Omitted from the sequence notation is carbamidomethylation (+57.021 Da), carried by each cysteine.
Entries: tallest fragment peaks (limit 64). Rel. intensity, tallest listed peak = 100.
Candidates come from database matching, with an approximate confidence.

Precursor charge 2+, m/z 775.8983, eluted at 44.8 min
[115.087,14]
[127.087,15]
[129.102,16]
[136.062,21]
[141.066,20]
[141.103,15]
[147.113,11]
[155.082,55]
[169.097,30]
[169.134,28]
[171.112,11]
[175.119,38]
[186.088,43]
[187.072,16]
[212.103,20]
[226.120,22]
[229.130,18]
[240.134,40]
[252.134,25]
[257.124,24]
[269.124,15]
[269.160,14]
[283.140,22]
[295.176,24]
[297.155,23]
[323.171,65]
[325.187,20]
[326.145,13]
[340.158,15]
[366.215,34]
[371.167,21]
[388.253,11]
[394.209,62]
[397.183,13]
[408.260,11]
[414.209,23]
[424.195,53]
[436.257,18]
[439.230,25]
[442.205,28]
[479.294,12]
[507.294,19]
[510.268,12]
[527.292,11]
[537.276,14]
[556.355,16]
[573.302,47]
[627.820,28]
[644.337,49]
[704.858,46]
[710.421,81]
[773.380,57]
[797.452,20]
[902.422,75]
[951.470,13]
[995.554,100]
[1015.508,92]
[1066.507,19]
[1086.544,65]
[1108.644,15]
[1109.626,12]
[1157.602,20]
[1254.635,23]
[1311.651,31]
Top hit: AAPGPAALEEAPTAER [very strong]
Modifications: none
Chemical formula: C66H107N19O24
Theoretical neutral mass: 1549.7736 Da
Precursor error: +5.4 ppm
Backbone bonds with an ion: 11 of 15
Protein: Unc-13 homolog A (UNC13A, A0ABI7YRG9)
Marked peaks: 115.087 a2, 175.119 y1, 226.120 APG internal, 240.134 b3, 252.134 PGP internal, 269.160 a4, 297.155 b4, 323.171 APGP internal, 366.215 a5, 394.209 b5, 507.294 PGPAAL internal, 573.302 y5, 627.820 y12++, 644.337 y6, 704.858 y14++, 773.380 y7, 902.422 y8, 1015.508 y9, 1086.544 y10, 1254.635 y12, 1311.651 y13

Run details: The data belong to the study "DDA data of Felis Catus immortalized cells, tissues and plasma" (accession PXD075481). Sample species: Felis catus. Conditions of this sample: material: brain tissue; health: healthy. Digest: trypsin. The instrument in this experiment was Q Exactive HF; ions were fragmented by HCD.